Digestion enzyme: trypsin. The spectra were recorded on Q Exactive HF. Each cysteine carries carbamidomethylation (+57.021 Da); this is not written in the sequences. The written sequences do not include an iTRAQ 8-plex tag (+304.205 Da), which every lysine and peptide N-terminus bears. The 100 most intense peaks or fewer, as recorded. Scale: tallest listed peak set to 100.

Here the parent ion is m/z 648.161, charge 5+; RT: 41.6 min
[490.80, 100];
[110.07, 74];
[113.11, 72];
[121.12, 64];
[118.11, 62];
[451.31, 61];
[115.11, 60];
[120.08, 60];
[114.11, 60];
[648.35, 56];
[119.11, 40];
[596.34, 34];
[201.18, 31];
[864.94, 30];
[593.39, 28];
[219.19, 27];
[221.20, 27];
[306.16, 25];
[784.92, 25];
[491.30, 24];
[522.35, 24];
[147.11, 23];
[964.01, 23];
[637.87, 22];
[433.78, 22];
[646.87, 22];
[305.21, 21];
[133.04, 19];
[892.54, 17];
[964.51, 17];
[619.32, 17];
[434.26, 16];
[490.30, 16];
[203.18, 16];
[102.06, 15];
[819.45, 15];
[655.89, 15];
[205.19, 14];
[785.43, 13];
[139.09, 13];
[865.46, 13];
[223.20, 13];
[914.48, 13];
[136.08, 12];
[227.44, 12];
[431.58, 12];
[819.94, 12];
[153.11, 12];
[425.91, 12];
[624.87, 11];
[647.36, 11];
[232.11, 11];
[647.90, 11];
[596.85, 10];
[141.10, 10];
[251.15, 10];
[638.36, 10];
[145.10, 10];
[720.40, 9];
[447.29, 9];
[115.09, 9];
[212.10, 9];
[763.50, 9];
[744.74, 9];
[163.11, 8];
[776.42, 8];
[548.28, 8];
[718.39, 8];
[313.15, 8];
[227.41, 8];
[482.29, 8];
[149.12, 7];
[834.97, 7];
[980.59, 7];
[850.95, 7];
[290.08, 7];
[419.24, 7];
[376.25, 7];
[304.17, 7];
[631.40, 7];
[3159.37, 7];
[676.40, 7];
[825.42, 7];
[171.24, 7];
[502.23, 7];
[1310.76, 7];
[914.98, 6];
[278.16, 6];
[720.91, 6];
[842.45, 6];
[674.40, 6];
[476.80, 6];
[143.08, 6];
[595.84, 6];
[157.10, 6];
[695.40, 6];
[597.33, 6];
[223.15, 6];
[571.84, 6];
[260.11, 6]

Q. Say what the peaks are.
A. 102.06 Imm-E, 110.07 Imm-H, 113.11 tag reporter, 114.11 tag reporter, 115.09 internal AA-28, 115.11 tag reporter, 118.11 tag reporter, 119.11 tag reporter, 121.12 tag reporter, 133.04 Imm-C(cam), 143.08 internal AA, 212.10 internal NP, 223.15 internal HI-28, 232.11 internal CV-28, 251.15 internal HI, 260.11 internal CV, 305.21 intact tag, 306.16 internal PAH, 313.15 internal PNT, 419.24 internal PAHI, 433.78 b2^2, 434.26 b1, 451.31 y1, 482.29 b3-17^2, 490.80 b3^2, 491.30 b3^2 13C, 522.35 y2, 571.84 y8^2, 593.39 y3, 596.34 b5^2, 596.85 b5^2 13C, 637.87 b6-18^2, 655.89 y10^2, 720.40 b7^2, 744.74 b14^3, 763.50 y5, 776.42 b8-17^2, 784.92 b8^2, 785.43 b8^2 13C, 825.42 b16^3, 834.97 y13^2, 864.94 b9^2, 892.54 y6, 914.48 b10^2, 914.98 b10^2 13C, 964.01 b11^2, 964.51 b11^2 13C, 980.59 b3, 1310.76 y10

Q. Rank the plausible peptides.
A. EKNPNTFECVVPAHIEAVAAK
ID confidence: 99%